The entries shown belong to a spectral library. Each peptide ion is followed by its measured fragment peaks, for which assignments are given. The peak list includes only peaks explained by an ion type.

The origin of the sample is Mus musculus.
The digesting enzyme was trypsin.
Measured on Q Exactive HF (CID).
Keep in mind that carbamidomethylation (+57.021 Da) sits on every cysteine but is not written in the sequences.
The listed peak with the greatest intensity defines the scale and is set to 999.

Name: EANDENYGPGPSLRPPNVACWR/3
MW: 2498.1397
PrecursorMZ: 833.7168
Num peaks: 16
500.249 22 y8 2+
578.297 64 y9 2+
592.263 19 y4
634.839 14 y10 2+
673.247 44 b6
755.392 37 y13 2+
818.294 28 b7-H2O
836.309 77 b7
876.297 33 b8-NH3
913.972 122 y16 2+
1026.988 14 y18-NH3 2+
1035.500 17 y18 2+
1150.038 28 y20 2+
1606.828 306 y14
1940.959 127 y17
2499.150 999 precursor
Estimated probability: 99%

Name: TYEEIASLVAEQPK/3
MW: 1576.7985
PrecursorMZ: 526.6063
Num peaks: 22
244.166 114 y2
355.195 77 y3-NH3
372.223 44 y3
394.161 141 b3
422.157 101 internal-YEE
501.268 144 y4
523.203 377 b4
528.306 70 y10 2+
535.236 51 internal-YEEI
555.281 61 y5-NH3
572.303 999 y5
618.273 41 b5-H2O
636.289 93 b5
671.375 721 y6
679.328 62 a6
707.331 115 b6
766.359 44 a7
776.347 150 b7-H2O
784.456 166 y7
794.351 126 b7
871.487 116 y8
942.526 63 y9
Estimated probability: 99%

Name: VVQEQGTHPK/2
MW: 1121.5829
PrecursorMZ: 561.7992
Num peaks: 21
226.153 143 y2-H2O
327.202 32 b3
381.224 185 y3
386.165 67 internal-QEQ
443.191 57 internal-QEQG
456.245 62 b4
462.727 271 y8 2+
503.751 55 y9-NH3 2+
512.264 193 y9 2+
521.286 64 y5-H2O
539.294 166 y5
649.344 32 y6-H2O
650.327 29 y6-NH3
667.351 257 y6
742.365 16 b7
796.393 743 y7
879.420 37 b8
906.433 626 y8-H2O
907.433 999 y8-NH3
924.456 944 y8
1023.527 161 y9
Estimated probability: 99%